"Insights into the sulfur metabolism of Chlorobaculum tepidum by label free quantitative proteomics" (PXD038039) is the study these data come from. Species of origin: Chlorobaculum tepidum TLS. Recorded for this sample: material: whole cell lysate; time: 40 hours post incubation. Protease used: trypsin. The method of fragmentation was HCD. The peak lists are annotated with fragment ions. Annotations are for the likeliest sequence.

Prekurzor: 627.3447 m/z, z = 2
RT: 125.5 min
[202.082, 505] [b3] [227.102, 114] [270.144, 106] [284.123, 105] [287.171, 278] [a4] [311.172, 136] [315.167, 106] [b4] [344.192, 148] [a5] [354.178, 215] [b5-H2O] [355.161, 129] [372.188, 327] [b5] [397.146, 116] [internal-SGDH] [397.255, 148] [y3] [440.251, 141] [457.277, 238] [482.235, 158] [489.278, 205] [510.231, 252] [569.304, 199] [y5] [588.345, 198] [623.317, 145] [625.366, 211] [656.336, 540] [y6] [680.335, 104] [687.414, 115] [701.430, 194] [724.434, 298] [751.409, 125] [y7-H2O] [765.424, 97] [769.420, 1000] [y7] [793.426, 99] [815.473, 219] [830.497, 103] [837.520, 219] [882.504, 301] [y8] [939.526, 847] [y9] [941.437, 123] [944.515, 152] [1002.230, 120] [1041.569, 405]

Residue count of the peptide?
13 residues in total.

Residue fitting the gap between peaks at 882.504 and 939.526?
The two peaks differ by 57.022; this matches glycine (G), residue mass 57.021.

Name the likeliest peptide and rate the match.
{"SGGLGILSGDHIK": "99%"}

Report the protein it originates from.
Glycogen phosphorylase family protein (CT1596, Q8KC30), residues 113 to 125.

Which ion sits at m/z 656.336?
m/z 656.336, ion y6, the last 6 residues (SGDHIK), charge 1+.

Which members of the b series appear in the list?
b3, b4 and b5.

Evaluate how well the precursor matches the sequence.
Theory gives m/z 627.3461; the error is then -2.2 ppm.